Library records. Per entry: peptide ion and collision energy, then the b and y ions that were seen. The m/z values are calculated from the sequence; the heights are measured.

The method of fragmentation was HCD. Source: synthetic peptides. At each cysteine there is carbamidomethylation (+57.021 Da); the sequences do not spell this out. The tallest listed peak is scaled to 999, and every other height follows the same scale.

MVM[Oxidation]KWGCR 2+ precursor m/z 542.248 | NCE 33
- mz:175.119 ab:330 (y1)
- mz:231.116 ab:340 (b2)
- mz:335.150 ab:50 (y2)
- mz:353.676 ab:80 (y5++)
- mz:378.152 ab:210 (b3)
- mz:392.171 ab:460 (y3)
- mz:427.194 ab:589 (y6++)
- mz:476.728 ab:270 (y7++)
- mz:506.247 ab:50 (b4)
- mz:578.250 ab:999 (y4)
- mz:692.326 ab:40 (b5)
- mz:706.345 ab:629 (y5)
- mz:853.381 ab:400 (y6)
- mz:952.449 ab:70 (y7)

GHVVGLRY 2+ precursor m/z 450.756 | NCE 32
- mz:182.081 ab:500 (y1)
- mz:195.088 ab:999 (b2)
- mz:294.156 ab:200 (b3)
- mz:338.182 ab:30 (y2)
- mz:422.245 ab:50 (y7++)
- mz:451.266 ab:340 (y3)
- mz:508.288 ab:200 (y4)
- mz:563.330 ab:20 (b6)
- mz:607.356 ab:579 (y5)
- mz:706.425 ab:659 (y6)

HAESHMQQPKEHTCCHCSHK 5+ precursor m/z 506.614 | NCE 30
- mz:147.113 ab:440 (y1)
- mz:209.103 ab:679 (b2)
- mz:266.121 ab:40 (y4++)
- mz:281.622 ab:999 (b5++)
- mz:284.172 ab:80 (y2)
- mz:338.146 ab:240 (b3)
- mz:347.142 ab:240 (b6++)
- mz:371.204 ab:200 (y3)
- mz:409.492 ab:80 (y9+++)
- mz:411.172 ab:639 (b7++)
- mz:425.178 ab:360 (b4)
- mz:435.200 ab:80 (b11+++)
- mz:475.201 ab:759 (b8++)
- mz:480.886 ab:320 (b12+++)
- mz:494.681 ab:80 (y7++)
- mz:514.569 ab:200 (b13+++)
- mz:527.555 ab:200 (y12+++)
- mz:531.234 ab:559 (y4)
- mz:545.205 ab:480 (y8++)
- mz:562.237 ab:679 (b5)
- mz:567.912 ab:80 (b14+++)
- mz:612.928 ab:200 (y14+++)
- mz:613.734 ab:320 (y9++)
- mz:656.608 ab:400 (y15+++)
- mz:668.293 ab:240 (y5)
- mz:678.256 ab:480 (y10++)
- mz:693.277 ab:240 (b6)
- mz:720.286 ab:80 (b17+++)
- mz:749.296 ab:80 (b18+++)
- mz:790.829 ab:400 (y12++)
- mz:821.336 ab:80 (b7)
- mz:828.324 ab:80 (y6)
- mz:949.394 ab:160 (b8)
- mz:1089.402 ab:80 (y8)

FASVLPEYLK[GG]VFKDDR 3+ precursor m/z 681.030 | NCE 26
- mz:175.119 ab:50 (y1)
- mz:219.113 ab:140 (b2)
- mz:290.146 ab:50 (y2)
- mz:306.145 ab:50 (b3)
- mz:405.213 ab:30 (b4)
- mz:518.297 ab:40 (b5)
- mz:533.268 ab:10 (y4)
- mz:649.349 ab:30 (y9++)
- mz:681.377 ab:859 (b11++)
- mz:713.870 ab:20 (y10++)
- mz:762.396 ab:999 (y11++)
- mz:779.405 ab:40 (y6)
- mz:818.938 ab:410 (y12++)
- mz:868.473 ab:130 (y13++)
- mz:907.456 ab:40 (b8)
- mz:911.989 ab:619 (y14++)
- mz:947.507 ab:120 (y15++)
- mz:1021.543 ab:30 (y7)

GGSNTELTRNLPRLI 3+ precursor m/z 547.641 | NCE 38
- mz:115.050 ab:160 (b2)
- mz:132.102 ab:80 (y1)
- mz:202.082 ab:180 (b3)
- mz:245.186 ab:60 (y2)
- mz:401.287 ab:40 (y3)
- mz:441.288 ab:70 (y7++)
- mz:491.811 ab:380 (y8++)
- mz:498.340 ab:509 (y4)
- mz:548.353 ab:769 (y9++)
- mz:611.424 ab:70 (y5)
- mz:612.875 ab:649 (y10++)
- mz:663.399 ab:999 (y11++)
- mz:720.420 ab:480 (y12++)
- mz:725.467 ab:90 (y6)
- mz:763.936 ab:230 (y13++)

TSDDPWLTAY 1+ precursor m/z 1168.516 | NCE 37
- mz:182.081 ab:200 (y1)
- mz:189.087 ab:500 (b2)
- mz:253.118 ab:180 (y2)
- mz:304.114 ab:240 (b3)
- mz:354.166 ab:50 (y3)
- mz:419.141 ab:999 (b4)
- mz:516.194 ab:490 (b5)
- mz:702.273 ab:280 (b6)
- mz:815.357 ab:110 (b7)

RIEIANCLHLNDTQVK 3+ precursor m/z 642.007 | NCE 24
- mz:147.113 ab:353 (y1)
- mz:246.181 ab:212 (y2)
- mz:292.182 ab:24 (b5++)
- mz:349.203 ab:47 (b6++)
- mz:374.240 ab:12 (y3)
- mz:399.235 ab:71 (b3)
- mz:429.219 ab:165 (b7++)
- mz:475.287 ab:552 (y4)
- mz:477.754 ab:388 (y8++)
- mz:485.761 ab:24 (b8++)
- mz:512.319 ab:35 (b4)
- mz:534.296 ab:82 (y9++)
- mz:554.290 ab:940 (b9++)
- mz:583.356 ab:71 (b5)
- mz:590.314 ab:59 (y5)
- mz:610.832 ab:364 (b10++)
- mz:614.311 ab:82 (y10++)
- mz:667.854 ab:176 (b11++)
- mz:671.333 ab:59 (y11++)
- mz:697.399 ab:129 (b6)
- mz:704.357 ab:400 (y6)
- mz:706.851 ab:12 (y12++)
- mz:725.367 ab:999 (b12++)
- mz:763.393 ab:35 (y13++)
- mz:775.891 ab:188 (b13++)
- mz:817.441 ab:470 (y7)
- mz:827.914 ab:24 (y14++)
- mz:839.920 ab:635 (b14++)
- mz:857.430 ab:188 (b7)
- mz:884.457 ab:47 (y15++)
- mz:889.454 ab:376 (b15++)
- mz:954.500 ab:306 (y8)
- mz:970.514 ab:294 (b8)
- mz:1067.584 ab:35 (y9)
- mz:1107.573 ab:24 (b9)

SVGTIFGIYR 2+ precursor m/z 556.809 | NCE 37
- mz:175.119 ab:290 (y1)
- mz:187.108 ab:629 (b2)
- mz:244.129 ab:170 (b3)
- mz:338.182 ab:150 (y2)
- mz:345.177 ab:90 (b4)
- mz:451.266 ab:50 (y3)
- mz:508.288 ab:470 (y4)
- mz:655.356 ab:789 (y5)
- mz:768.440 ab:290 (y6)
- mz:869.488 ab:100 (y7)
- mz:926.509 ab:999 (y8)

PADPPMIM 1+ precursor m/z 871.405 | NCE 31
- mz:150.058 ab:10 (y1)
- mz:263.142 ab:40 (y2)
- mz:284.124 ab:110 (b3)
- mz:381.177 ab:120 (b4)
- mz:478.230 ab:50 (b5)
- mz:491.236 ab:140 (y4)
- mz:588.288 ab:999 (y5)
- mz:609.270 ab:200 (b6)
- mz:703.315 ab:20 (y6)
- mz:722.354 ab:210 (b7)